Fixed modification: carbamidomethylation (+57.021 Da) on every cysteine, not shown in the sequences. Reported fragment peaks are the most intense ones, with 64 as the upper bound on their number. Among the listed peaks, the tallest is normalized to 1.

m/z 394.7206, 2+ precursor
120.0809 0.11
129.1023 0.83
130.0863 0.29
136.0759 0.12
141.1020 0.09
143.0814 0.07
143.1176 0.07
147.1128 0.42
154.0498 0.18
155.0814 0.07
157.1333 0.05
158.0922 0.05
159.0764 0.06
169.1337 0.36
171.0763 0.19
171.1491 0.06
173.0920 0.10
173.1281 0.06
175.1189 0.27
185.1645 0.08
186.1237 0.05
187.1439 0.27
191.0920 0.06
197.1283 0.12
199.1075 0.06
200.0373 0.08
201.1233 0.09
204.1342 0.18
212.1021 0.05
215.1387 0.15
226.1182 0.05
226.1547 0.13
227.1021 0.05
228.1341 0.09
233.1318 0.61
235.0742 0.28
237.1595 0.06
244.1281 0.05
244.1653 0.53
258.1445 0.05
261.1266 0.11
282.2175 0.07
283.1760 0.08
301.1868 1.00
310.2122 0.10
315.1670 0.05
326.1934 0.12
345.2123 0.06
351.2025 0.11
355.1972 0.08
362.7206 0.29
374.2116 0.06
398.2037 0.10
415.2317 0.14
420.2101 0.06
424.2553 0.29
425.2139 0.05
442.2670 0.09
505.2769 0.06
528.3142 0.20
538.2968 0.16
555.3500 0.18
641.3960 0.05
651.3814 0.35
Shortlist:
  M(+15.99)ILNPGK - very high, 99%
Modifications: oxidation on M1; Molecular formula: C34H61N9O10S; Calculated mass: 787.4262 Da; Precursor error: +0.6 ppm; Cleavages seen: 6 of 6; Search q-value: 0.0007; Precursor neutral mass: 787.427 Da; Cleavage: one end was not made by the enzyme; Order not shown by the fragments: none
Labelled peaks:
| m/z | ion |
|---|---|
| 129.1023 | y1-H2O |
| 130.0863 | y1-NH3 |
| 147.1128 | y1 |
| 186.1237 | y2-H2O |
| 197.1283 | b2-CH4SO |
| 204.1342 | y2 |
| 233.1318 | a2 |
| 261.1266 | b2 |
| 283.1760 | y3-H2O |
| 301.1868 | y3 |
| 310.2122 | b3-CH4SO |
| 362.7206 | precursor-CH4SO(2+) |
| 374.2116 | b3 |
| 398.2037 | y4-NH3 |
| 415.2317 | y4 |
| 424.2553 | b4-CH4SO |
| 528.3142 | y5 |
| 641.3960 | y6 |

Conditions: The proteins underwent trypsin digestion. Spectra were recorded on Orbitrap Fusion using HCD fragmentation.